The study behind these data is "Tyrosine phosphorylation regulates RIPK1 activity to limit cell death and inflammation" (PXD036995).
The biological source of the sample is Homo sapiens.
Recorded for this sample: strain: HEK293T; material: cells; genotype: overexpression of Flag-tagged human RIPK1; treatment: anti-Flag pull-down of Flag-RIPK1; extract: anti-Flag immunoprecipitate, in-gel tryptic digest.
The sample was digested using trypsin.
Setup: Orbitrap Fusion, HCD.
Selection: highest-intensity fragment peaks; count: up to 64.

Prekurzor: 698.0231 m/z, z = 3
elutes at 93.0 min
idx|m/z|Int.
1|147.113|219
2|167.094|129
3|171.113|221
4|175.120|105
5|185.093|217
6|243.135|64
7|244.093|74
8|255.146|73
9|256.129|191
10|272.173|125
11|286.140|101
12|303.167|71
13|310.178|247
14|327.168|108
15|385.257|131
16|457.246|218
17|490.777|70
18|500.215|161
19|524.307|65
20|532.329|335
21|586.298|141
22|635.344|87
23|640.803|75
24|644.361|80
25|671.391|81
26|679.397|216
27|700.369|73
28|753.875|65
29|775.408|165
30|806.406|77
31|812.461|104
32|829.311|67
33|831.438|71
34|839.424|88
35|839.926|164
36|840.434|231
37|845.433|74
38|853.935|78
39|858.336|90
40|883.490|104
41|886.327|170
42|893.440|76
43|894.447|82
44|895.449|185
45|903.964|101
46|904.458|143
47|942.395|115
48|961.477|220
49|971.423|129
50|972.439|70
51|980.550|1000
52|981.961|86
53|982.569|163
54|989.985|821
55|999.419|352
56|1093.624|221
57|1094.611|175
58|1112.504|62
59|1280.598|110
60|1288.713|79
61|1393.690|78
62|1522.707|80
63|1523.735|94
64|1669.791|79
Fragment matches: 980.550 y8 | 989.985 y16++ | 999.419 b8 | 310.178 y2 | 840.434 y13++ isotope | 171.113 b2 | 1093.624 y9 | 961.477 y15++ | 147.113 y1 | 457.246 y3 | 895.449 y14-NH3++ | 775.408 y12++ | 839.926 y13++ | 500.215 b8++ | 904.458 y14++ isotope | 586.298 y4 | 971.423 a8 | 1280.598 b11 | 812.461 y6 | 883.490 y7 | 286.140 b3 | 903.964 y14++ | 644.361 y10++ | 1393.690 b12 | 640.803 b11++ | 244.093 DQ internal | 490.777 y8++ | 753.875 b13++ | 524.307 PALLE internal | 243.135 LE internal | 1112.504 b9
Proposed peptides:
1. IGDQEFDH(cam)LPALLEFYK	90%
Modifications: carbamidomethylation on H8; Molecular formula: C98H142N22O29; Precursor mass error: +7.7 ppm; Measured neutral mass: 2091.047 Da; Residues the ladder does not order: F6-D7